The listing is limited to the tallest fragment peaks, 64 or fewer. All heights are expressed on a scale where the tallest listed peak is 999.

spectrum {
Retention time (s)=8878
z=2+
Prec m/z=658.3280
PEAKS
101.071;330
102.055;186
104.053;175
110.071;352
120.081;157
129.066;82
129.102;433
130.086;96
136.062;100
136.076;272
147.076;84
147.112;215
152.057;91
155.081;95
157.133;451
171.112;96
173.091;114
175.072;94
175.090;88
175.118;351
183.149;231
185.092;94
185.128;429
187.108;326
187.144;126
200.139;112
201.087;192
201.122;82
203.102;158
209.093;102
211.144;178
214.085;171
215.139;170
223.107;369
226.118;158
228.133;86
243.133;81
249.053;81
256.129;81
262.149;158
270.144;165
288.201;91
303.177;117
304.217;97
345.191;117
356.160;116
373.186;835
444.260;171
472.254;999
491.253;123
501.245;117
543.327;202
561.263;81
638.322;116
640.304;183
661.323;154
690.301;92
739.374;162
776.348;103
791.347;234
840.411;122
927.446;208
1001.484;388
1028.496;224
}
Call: SSITSTTFTTGGR, 99%
PTMs: none
Theoretical neutral mass: 1314.6416 Da
Precursor mass error: -0.1 ppm
Cleavages seen: 8 of 12
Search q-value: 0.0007
Protein's organism: Callithrix jacchus
Precursor neutral mass: 1314.641 Da
Stretches of unproven order: T9-G12
Fragment matches:
| m/z | ion |
|---|---|
| 120.081 | F immonium |
| 147.076 | a2 |
| 175.072 | b2 |
| 175.118 | y1 |
| 270.144 | b3-18 |
| 373.186 | y4-17 |
| 491.253 | y5 |
| 638.322 | y6 |
| 739.374 | y7 |
| 840.411 | y8 |
| 927.446 | y9 |
| 1028.496 | y10 |

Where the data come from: Organisms in this study: Callithrix jacchus and Mus musculus. The study tracks how the protein composition of the postsynaptic density changes during brain development in mice (2 to 12 weeks) and common marmosets (0 to 24 months) using label-free proteomics of purified postsynaptic density fractions. This dataset holds a single marmoset brain run, so it supports no within-dataset comparison. Recorded for this sample: health: normal; time: adult; extract: postsynaptic density fraction. The enzyme used for digestion was trypsin. Fragmentation by HCD; spectra measured on Q Exactive HF-X.